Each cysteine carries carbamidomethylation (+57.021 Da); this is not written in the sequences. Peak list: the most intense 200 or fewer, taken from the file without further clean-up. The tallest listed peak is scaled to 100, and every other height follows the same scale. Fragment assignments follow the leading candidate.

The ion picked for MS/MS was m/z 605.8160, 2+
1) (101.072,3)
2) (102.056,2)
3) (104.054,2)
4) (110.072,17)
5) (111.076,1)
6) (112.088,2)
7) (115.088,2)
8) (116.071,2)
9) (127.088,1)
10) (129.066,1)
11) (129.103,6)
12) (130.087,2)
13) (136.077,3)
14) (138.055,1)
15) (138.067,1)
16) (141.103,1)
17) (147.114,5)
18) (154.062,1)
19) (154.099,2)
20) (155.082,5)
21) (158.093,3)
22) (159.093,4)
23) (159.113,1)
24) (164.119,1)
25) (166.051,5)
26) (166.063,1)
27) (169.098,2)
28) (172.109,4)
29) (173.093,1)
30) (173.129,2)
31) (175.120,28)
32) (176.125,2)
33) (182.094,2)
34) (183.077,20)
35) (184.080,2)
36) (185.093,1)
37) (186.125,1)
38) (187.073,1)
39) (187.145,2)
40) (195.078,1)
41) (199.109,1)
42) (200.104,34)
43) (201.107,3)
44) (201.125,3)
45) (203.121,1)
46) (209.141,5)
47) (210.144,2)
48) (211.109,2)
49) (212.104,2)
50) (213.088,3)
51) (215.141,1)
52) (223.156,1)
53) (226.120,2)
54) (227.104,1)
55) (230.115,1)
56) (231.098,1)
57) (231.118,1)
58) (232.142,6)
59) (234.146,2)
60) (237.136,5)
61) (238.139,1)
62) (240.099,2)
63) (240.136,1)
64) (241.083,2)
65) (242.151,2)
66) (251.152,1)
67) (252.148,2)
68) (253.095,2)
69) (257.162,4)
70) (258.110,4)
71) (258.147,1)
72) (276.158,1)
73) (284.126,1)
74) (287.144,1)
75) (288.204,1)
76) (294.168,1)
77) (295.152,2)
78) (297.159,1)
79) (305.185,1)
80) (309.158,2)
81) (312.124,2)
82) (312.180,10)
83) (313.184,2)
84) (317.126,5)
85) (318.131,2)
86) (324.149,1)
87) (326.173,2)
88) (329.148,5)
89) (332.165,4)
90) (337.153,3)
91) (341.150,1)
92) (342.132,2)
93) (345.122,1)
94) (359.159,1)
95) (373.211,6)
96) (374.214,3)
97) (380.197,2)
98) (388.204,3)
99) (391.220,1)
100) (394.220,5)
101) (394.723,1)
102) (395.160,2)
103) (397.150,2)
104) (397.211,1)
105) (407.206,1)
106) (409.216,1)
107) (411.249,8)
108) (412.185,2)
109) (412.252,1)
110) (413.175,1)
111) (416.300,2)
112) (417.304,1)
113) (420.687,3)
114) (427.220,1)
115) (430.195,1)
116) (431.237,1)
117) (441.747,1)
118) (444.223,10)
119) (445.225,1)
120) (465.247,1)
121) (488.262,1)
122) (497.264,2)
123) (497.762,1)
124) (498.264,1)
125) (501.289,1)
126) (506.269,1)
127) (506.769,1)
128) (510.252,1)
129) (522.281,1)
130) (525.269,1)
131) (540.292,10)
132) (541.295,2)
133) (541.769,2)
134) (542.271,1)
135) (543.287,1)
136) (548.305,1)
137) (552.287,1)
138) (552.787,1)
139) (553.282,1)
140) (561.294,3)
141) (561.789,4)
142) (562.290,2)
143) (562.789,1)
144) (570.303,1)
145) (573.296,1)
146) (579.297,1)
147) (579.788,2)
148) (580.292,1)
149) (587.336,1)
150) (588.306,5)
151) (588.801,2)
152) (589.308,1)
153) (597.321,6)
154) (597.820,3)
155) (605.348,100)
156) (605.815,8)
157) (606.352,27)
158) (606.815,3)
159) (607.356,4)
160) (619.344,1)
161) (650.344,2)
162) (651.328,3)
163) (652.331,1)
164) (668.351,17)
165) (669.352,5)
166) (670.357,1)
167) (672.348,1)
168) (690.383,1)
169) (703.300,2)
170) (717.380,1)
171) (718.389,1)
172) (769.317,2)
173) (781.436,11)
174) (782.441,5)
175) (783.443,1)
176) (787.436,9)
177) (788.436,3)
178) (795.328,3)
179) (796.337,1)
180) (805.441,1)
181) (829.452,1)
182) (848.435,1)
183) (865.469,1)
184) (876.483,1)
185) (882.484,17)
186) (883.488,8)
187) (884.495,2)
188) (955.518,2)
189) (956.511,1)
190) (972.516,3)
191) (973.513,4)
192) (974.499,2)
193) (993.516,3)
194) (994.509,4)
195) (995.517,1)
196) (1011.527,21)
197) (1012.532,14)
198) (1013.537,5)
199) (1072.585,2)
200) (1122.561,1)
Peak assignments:
| m/z | ion |
|---|---|
| 175.120 | y1 +R |
| 312.180 | y2 +H |
| 411.249 | y3 +V |
| 540.292 | y4 +E |
| 668.351 | y5 +Q |
| 781.436 | y6 +L |
| 391.220 | y6^2 |
| 882.484 | y7 +T |
| 441.747 | y7^2 |
| 1011.527 | y8 +E |
| 506.269 | y8^2 |
| 570.303 | y9^2 +Q |
| 200.104 | b2 +AQ |
| 329.148 | b3 +E |
| 430.195 | b4 +T |
| 158.093 | y1-NH3 |
| 294.168 | y2-H2O |
| 295.152 | y2-NH3 |
| 394.220 | y3-NH3 |
| 522.281 | y4-H2O |
| 650.344 | y5-H2O |
| 651.328 | y5-NH3 |
| 993.516 | y8-H2O |
| 994.509 | y8-NH3 |
| 497.264 | y8-H2O^2 |
| 1122.561 | y9-NH3 |
| 561.294 | y9-H2O^2 |
| 561.789 | y9-NH3^2 |
| 182.094 | b2-H2O |
| 183.077 | b2-NH3 |
| 312.124 | b3-NH3 |
| 412.185 | b4-H2O |
| 525.269 | b5-H2O |
| 172.109 | a2 |
| 605.815 | prec^2 |
| 187.145 | int. TL-CO |
| 209.141 | int. VH-CO |
| 213.088 | int. ET-H2O |
| 215.141 | int. TL |
| 230.115 | int. QE-CO |
| 231.098 | int. ET |
| 237.136 | int. VH |
| 240.099 | int. QE-H2O |
| 242.151 | int. LQ |
| 258.110 | int. QE |
| 341.150 | int. QET-H2O |
| 359.159 | int. QET |
| 101.072 | imm. Q |
| 102.056 | imm. E |
| 110.072 | imm. H |
| 112.088 | imm. R-NH3 |
| 111.076 | imm. H 13C |
| 176.125 | y1 13C |
| 184.080 | b2-NH3 13C |
| 201.107 | b2 13C |
| 210.144 | int. VH-CO 13C |
| 238.139 | int. VH 13C |
| 313.184 | y2 13C |
| 412.252 | y3 13C |
| 497.762 | y8-H2O^2 13C |
| 498.264 | y8-H2O^2 13C2 |
| 506.769 | y8^2 13C |
| 541.295 | y4 13C |
| 562.290 | y9-NH3^2 13C |
| 562.789 | y9-NH3^2 13C2 |
| 652.331 | y5-NH3 13C |
| 669.352 | y5 13C |
| 670.357 | y5 13C2 |
| 782.441 | y6 13C |
| 783.443 | y6 13C2 |
| 883.488 | y7 13C |
| 884.495 | y7 13C2 |
| 995.517 | y8-NH3 13C |
| 1012.532 | y8 13C |
| 1013.537 | y8 13C2 |
Proposed sequence: AQETLQEVHR
P(correct): 99%
PTMs: none
Molecular formula: C50H83N17O18
Theoretical neutral mass: 1209.6102 Da
Precursor error: +6.0 ppm
Bonds covered: 9 of 9
Protein's organism: Homo sapiens
Measured neutral mass: 1209.617 Da
Stretches of unproven order: none

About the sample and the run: Taxonomy: Homo sapiens. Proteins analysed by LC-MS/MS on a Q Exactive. Experimental condition: method: Q Exactive, LC-MS/MS. Proteins were proteolysed with trypsin. Which fragmentation method? HCD.